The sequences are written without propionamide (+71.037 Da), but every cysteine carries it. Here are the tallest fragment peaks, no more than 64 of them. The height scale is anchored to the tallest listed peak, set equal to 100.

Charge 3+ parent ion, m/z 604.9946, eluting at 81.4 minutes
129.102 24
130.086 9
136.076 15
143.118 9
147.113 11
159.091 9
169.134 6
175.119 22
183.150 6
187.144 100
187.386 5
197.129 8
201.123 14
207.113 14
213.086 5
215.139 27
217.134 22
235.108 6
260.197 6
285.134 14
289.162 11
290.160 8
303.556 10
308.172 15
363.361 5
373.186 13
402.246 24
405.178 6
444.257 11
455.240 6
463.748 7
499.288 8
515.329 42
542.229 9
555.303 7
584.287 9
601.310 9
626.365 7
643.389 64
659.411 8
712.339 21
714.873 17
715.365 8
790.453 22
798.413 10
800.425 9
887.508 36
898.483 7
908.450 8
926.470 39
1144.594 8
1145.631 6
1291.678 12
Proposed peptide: TIAVHFEQPFQILNR
How sure: very strong
Molecular formula: C84H129N23O22; Precursor mass error: -3.5 ppm; Backbone bonds with an ion: 11 of 14; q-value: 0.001
Interpreted peaks: 175.119: y1+, 187.144: a2+, 197.129: b2-H2O+, 215.139: b2+, 285.134: HF internal, 289.162: y2+, 308.172: AVH internal, 373.186: QPF internal, 402.246: y3+, 405.178: FEQ internal, 444.257: y7++, 455.240: AVHF internal, 515.329: y4+, 626.365: y5-NH3+, 643.389: y5+, 714.873: y11++, 790.453: y6+, 798.413: b7+, 887.508: y7+, 898.483: a8+, 926.470: b8+, 1291.678: y10+

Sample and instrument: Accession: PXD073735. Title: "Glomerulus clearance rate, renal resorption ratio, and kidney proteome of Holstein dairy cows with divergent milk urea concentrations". Material from Bos taurus was analysed. Recorded for this sample: strain: German Holstein; material: kidney cortex and medulla; medium: total mixed ration, 15% crude protein. The digesting enzyme was trypsin. Tandem mass spectra were obtained on Q Exactive HF.